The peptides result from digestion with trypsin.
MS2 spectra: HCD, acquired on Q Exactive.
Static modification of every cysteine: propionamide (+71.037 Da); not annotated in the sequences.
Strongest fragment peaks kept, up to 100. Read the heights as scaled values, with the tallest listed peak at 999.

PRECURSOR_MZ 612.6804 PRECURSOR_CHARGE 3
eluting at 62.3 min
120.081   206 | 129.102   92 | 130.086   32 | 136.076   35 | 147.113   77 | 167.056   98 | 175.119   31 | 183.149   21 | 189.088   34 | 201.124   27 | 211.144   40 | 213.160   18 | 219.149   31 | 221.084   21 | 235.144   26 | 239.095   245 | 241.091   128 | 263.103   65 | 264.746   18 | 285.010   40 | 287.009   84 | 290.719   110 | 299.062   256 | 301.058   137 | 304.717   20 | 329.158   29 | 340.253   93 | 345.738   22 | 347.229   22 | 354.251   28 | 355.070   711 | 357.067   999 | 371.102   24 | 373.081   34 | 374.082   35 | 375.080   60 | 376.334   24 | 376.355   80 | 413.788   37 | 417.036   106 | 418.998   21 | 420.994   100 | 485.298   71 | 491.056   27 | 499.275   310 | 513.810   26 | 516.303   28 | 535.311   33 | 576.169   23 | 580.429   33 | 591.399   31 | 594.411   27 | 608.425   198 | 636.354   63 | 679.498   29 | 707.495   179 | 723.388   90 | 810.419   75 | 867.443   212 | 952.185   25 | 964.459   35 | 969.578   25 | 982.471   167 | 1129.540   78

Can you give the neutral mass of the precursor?
Multiplying (m/z − 1.00728) by 3 gives a neutral mass of 1835.019 Da.

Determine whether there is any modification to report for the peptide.
No reportable modification.

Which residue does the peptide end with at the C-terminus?
Lysine, K.

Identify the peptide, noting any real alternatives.
KRPLIVFDGSSTSTSIK (99%)

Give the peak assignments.
  120.08 imm. F
  129.10 y1-H2O
  130.09 y1-NH3
  147.11 y1
  304.72 b5++
  345.74 b6-NH3++
  347.23 y3
  354.25 b6++
  485.30 b8++
  513.81 b9++
  535.31 y5
  580.43 a5
  591.40 b5-NH3
  608.43 b5
  636.35 y6
  679.50 a6
  707.50 b6
  723.39 y7
  810.42 y8
  867.44 y9
  964.46 y10-H2O
  982.47 y10
  1129.54 y11

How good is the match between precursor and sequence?
From the calculated m/z, 612.6790, an error of +2.2 ppm follows.